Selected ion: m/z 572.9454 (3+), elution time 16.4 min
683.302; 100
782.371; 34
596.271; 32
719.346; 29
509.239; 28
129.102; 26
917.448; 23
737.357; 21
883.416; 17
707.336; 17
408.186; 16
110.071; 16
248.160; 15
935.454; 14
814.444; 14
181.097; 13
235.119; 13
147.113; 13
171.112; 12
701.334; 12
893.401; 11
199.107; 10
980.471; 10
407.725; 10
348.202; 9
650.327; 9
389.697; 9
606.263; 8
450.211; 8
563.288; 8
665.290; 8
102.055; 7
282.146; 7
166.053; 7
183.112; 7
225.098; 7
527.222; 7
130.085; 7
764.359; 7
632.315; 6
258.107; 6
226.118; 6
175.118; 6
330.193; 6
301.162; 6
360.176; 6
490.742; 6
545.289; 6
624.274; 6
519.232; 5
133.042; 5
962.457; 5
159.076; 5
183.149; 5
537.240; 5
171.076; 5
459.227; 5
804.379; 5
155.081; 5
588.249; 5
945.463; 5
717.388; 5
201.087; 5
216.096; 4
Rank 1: LPHSQSSPTVSSTC[Carbamidomethyl]TK
Probability correct: 99%
Calculated monoisotopic mass: 1715.8148 Da | Intensity explained: 73% | Observed mass: 1715.814 Da | Residues whose order the peaks leave open: L1-H3, S4-Q5, T13-C14
Interpreted peaks:
* 110.07 = Imm-H
* 129.10 = y1-H2O
* 130.09 = y1-NH3
* 133.04 = Imm-C(cam)
* 147.11 = y1
* 171.11 = internal PT-CO
* 181.10 = internal PT-H2O
* 183.15 = a2
* 199.11 = internal PT
* 216.10 = internal SQ
* 225.10 = internal HS
* 235.12 = internal PH
* 248.16 = y2
* 330.19 = b3-H2O
* 348.20 = b3
* 360.18 = b7-H2O++
* 450.21 = internal PHSQ
* 459.23 = b9-H2O++
* 490.74 = y9++
* 509.24 = y4
* 537.24 = internal PHSQS
* 563.29 = b5
* 596.27 = y5
* 624.27 = internal PHSQSS
* 632.32 = b6-H2O
* 650.33 = b6
* 665.29 = y6-H2O
* 683.30 = y6
* 719.35 = b7-H2O
* 737.36 = b7
* 764.36 = y7-H2O
* 782.37 = y7
* 883.42 = y8
* 917.45 = b9-H2O
* 935.45 = b9
* 962.46 = y9-H2O
* 980.47 = y9

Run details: Conditions of this sample: run type: standard. Fragmentation: HCD. The sample consists of synthetic peptides.